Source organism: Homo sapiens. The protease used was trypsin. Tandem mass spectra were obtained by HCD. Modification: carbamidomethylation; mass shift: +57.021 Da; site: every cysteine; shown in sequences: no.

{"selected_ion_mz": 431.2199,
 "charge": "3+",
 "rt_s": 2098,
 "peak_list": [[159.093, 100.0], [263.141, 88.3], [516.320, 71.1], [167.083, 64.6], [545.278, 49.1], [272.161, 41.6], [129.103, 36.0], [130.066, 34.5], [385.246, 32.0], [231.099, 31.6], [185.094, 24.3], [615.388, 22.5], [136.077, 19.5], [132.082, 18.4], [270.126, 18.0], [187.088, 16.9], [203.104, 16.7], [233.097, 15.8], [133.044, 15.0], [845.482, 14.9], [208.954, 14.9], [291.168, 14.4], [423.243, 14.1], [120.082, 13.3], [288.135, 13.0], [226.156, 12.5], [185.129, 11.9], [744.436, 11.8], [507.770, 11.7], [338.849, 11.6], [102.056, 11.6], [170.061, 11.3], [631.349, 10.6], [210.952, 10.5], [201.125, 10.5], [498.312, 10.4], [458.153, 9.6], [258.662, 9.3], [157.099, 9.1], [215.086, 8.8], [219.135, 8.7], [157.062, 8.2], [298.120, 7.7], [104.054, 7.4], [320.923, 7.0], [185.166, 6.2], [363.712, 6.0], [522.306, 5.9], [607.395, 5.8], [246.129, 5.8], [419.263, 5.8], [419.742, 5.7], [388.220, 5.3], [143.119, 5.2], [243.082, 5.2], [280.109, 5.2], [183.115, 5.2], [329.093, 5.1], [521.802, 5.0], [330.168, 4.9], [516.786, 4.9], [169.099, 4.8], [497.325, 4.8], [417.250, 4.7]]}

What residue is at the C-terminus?
Lysine (K)

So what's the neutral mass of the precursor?
1290.638 Da. Working: subtract the proton mass 1.00728 from the m/z, then multiply by 3.

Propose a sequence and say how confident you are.
EMWTEVPKSGK, secure

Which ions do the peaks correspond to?
| m/z | ion |
|---|---|
| 102.056 | a_1 |
| 104.054 | M immonium |
| 129.103 | y_1-H2O |
| 159.093 | W immonium |
| 233.097 | a_2 |
| 243.082 | b_2-H2O |
| 258.662 | y_5^2 |
| 291.168 | y_3 |
| 330.168 | internal TEV |
| 363.712 | y_7-H2O^2 |
| 419.263 | y_4 |
| 423.243 | y_8^2 |
| 498.312 | y_5-H2O |
| 507.770 | y_9-NH3^2 |
| 516.320 | y_5 |
| 615.388 | y_6 |
| 744.436 | y_7 |
| 845.482 | y_8 |

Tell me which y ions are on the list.
y3, y4, y5, y6, y7 and y8.

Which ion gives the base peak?
The peak at m/z 159.093 is W immonium: the immonium ion of tryptophan.